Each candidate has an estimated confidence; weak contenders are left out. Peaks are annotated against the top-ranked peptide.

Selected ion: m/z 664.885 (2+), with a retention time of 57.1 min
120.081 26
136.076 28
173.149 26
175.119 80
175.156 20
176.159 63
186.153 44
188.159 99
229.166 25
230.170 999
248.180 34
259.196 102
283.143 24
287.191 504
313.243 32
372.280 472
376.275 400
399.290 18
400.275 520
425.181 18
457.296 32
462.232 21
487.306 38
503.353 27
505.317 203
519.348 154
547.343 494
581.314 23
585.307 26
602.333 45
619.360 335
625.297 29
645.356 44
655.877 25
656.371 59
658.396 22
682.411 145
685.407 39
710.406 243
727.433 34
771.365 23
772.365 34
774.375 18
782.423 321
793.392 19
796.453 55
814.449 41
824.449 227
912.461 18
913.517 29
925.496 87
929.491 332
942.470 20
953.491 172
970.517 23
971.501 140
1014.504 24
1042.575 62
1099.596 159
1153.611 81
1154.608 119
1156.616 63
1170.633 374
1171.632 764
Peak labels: y1 (376.275); y2 (505.317); y3 (619.360); y4 (782.423); y5 (929.491); y6 (1042.575); b1 (287.191); b2 (400.275); b3 (547.343); b4 (710.406); b5 (824.449); b6 (953.491); y2-H2O (487.306); y3-NH3 (602.333); y5-NH3 (912.461); a1 (259.196); a2 (372.280); a3 (519.348); a4 (682.411); a5 (796.453); a6 (925.496); prec-H2O++ (655.877); prec-NH3++ (656.371); int. FYN (425.181); immonium F (120.081); immonium Y (136.076); whole tag (230.170)
Proposed sequence: (tmt)-GIFYNEK(tmt) (0.99)
Matched intensity: 69%; Cleavages seen: 6 of 6; Residues whose order the peaks leave open: none

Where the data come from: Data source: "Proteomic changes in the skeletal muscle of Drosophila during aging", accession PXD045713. Taxonomy: Drosophila melanogaster. Sample details: run type: fraction series; strain: w1118; material: thorax (skeletal muscle), male; mixed conditions: age 1 week and 8 weeks; fraction: 3. Cleavage enzyme: trypsin. Spectra from Orbitrap Fusion, fragmentation method HCD.